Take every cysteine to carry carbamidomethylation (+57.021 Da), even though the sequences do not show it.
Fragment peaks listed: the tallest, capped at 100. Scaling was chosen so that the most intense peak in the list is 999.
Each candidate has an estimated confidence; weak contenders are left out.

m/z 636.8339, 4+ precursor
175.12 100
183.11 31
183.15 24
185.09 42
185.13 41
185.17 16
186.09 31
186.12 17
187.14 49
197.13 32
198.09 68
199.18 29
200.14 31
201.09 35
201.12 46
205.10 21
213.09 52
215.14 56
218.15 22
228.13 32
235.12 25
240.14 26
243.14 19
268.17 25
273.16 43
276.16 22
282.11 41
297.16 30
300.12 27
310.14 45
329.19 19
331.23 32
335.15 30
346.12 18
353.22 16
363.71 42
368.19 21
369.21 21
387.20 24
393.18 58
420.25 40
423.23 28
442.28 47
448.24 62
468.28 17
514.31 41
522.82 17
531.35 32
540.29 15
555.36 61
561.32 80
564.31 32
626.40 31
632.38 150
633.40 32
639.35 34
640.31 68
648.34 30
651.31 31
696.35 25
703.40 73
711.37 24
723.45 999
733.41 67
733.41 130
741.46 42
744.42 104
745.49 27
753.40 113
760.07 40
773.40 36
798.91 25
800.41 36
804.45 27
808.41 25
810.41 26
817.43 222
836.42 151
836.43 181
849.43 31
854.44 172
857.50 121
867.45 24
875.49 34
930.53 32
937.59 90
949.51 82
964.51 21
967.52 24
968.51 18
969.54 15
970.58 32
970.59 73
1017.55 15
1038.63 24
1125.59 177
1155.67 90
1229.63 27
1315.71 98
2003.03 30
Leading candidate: HVLHGISLLGQCPDSINAALICR [high]
Modified residues: only the fixed ones; Formula: C109H182N34O32S2; Calculated monoisotopic mass: 2543.3101 Da; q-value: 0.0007; Neutral mass: 2543.306 Da; Residues the ladder does not order: H1-I6, P13-D14
Ion assignments: 175.12: y1; 282.11: internal PDS-H2O; 300.12: internal PDS; 329.19: b6++; 335.15: y2; 346.12: internal GQC; 363.71: b7-H2O++; 420.25: b8-H2O++; 448.24: y3; 514.31: b10++; 561.32: y4; 703.40: y6; 744.42: b7; 798.91: b15-H2O++; 800.41: y7-NH3; 817.43: y7; 857.50: b8; 930.53: y8; 970.58: b9; 1017.55: y9; 1155.67: b11; 1229.63: y11; 1315.71: b12

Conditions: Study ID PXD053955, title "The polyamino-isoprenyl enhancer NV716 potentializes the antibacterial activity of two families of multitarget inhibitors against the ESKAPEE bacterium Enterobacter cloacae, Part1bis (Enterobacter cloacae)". The sample originates from Enterobacter cloacae. Digestion of the proteins employed trypsin. Measurements were performed with Q Exactive Plus as the instrument. Multiply charged fragments may be listed at their singly charged m/z, since the data were charge-deconvoluted.